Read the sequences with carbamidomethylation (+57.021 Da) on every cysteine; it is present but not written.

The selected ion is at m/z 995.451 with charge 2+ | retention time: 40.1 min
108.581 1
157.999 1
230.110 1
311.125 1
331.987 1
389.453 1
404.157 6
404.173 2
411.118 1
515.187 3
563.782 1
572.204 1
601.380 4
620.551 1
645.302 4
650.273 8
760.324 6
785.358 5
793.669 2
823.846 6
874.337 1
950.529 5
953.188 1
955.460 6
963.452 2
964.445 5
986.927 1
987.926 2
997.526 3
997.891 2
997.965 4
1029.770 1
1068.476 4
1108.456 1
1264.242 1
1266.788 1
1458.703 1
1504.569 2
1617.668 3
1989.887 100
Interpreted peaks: 1458.703 y11; 404.157 b3 +M[Oxidation]QQ; 645.302 b5 +QL; 760.324 b6 +D; 785.358 y12-NH3 2+; 515.187 b4-NH3; 963.452 precursor-CH4SO 2+; 986.927 precursor-NH3 2+; 1989.887 precursor
Call: M[Oxidation]QQQLDEY[Phospho]QELLDIK, 0.90
Chemical formula: C82H133N20O33PS
Theoretical neutral mass: 1988.8802 Da
Share of listed intensity explained: 62%
Source protein: Prelamin-A/C (LMNA, P02545)
Residues: 352-366
Taxon: Homo sapiens
Precursor neutral mass: 1988.887 Da
Order taken from the database: M1-Q3, E7-K15

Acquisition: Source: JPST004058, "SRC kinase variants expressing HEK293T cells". The sample was obtained from Homo sapiens. The sample: strain: HEK293T; material: cell lysate; extract: TiO2 phosphopeptide enrichment. Digest: trypsin.